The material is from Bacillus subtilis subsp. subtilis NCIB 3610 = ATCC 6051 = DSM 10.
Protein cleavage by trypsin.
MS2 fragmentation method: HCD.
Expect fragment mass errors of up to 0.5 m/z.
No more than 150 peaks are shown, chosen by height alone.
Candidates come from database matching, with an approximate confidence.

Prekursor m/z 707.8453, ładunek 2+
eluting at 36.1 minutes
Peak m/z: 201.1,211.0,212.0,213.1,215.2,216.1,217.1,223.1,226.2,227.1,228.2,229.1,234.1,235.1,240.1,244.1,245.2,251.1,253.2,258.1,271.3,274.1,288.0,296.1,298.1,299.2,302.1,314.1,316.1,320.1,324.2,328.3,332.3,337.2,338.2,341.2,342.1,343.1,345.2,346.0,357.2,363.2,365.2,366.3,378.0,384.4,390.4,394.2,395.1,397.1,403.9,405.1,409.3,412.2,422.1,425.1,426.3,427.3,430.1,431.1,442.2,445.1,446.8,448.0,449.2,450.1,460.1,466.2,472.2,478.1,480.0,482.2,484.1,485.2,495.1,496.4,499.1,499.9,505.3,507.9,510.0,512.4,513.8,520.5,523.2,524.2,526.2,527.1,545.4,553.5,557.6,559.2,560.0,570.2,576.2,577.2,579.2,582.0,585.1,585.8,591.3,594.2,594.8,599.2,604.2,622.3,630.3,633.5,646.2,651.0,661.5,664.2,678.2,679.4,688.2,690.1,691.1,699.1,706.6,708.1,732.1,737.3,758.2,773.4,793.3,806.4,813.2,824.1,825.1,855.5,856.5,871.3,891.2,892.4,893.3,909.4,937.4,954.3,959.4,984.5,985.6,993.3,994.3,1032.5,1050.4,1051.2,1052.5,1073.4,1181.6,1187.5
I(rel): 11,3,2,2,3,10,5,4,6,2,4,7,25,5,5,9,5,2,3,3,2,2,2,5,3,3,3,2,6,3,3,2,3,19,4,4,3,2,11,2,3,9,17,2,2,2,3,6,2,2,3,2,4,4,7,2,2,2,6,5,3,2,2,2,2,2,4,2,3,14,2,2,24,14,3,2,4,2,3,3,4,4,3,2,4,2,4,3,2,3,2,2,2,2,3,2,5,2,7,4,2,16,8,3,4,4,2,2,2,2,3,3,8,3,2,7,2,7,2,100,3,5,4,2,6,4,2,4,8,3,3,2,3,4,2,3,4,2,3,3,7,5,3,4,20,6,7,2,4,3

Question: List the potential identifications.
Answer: GGLHGTVDSIDESK
Confidence: near certain, 99%
Alternative assignments: none

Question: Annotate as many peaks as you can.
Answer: 228.2 [b3]; 234.1 [y2]; 337.2 [a4]; 363.2 [y3]; 365.2 [b4]; 366.3 [b4 M+1]; 422.1 [b5]; 478.1 [y4]; 505.3 [b6-H2O]; 523.2 [b6]; 591.3 [y5]; 594.2 [y11 2+]; 622.3 [b7]; 678.2 [y6]; 737.3 [b8]; 793.3 [y7]; 892.4 [y8]; 893.3 [y8 M+1]; 937.4 [b10]; 993.3 [y9]; 994.3 [y9 M+1]; 1050.4 [y10]; 1051.2 [y10 M+1]; 1052.5 [b11]; 1181.6 [b12]; 1187.5 [y11]

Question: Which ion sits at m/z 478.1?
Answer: At m/z 478.1 the ion is y4, which denotes the last 4 residues (DESK), charge 1+.